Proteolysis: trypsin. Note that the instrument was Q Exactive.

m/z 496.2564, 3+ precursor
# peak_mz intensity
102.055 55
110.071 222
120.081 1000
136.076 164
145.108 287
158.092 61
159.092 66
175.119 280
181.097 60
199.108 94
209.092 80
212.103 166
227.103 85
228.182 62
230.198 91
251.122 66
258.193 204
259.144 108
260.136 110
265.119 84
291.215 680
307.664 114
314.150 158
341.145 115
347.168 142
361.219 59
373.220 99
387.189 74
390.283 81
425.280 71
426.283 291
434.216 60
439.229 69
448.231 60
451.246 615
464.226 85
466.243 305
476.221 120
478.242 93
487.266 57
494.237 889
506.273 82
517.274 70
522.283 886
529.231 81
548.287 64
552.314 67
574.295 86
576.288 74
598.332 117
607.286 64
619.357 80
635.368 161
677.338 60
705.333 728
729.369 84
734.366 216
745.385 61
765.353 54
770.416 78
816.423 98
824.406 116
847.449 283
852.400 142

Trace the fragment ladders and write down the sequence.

Precursor neutral mass is 1485.747 Da (m/z 496.2564, charge state 3+).

y ladder (C-terminus first), start = water + proton (19.018):
y1 291.215: +272.197 = K(+144.10)
y2 451.246: +160.031 = C(+57.02)
y3 522.283: +71.037 = A
y4 635.368: +113.085 = L/I
What is left from the last y ion to MH+: 851.39 = an open gap

Reading the b ions from the N-terminus, with a proton (1.007) as the start:
b1 260.136: +259.129 = D with the terminal +144.10
b2 347.168: +87.032 = S
b3 494.237: +147.069 = F
b5 705.333: +211.096 = perhaps N + P (order unknown)
b6 852.400: +147.067 = F

These steps get as far as [iTRAQ4plex]-DSF<gap 211.096>FLAC[Carbamidomethyl]K[iTRAQ4plex], leaving the gaps open. L is written for L/I.

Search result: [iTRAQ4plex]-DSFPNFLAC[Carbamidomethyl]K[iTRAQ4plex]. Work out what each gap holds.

211.096 = PN (calculated 211.096)
Peptide mass: 1485.753 Da (calculated).

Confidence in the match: 0.99
Fragment assignments: F immonium at 120.081, whole tag at 145.108, internal PN at 212.103, b_1+ at 260.136, y_1+ at 291.215, b_2+ at 347.168, y_2-NH3+ at 434.216, y_2+ at 451.246, a_3+ at 466.243, b_3+ at 494.237, y_3+ at 522.283, y_4+ at 635.368, a_5+ at 677.338, b_5+ at 705.333, a_6+ at 824.406, b_6+ at 852.400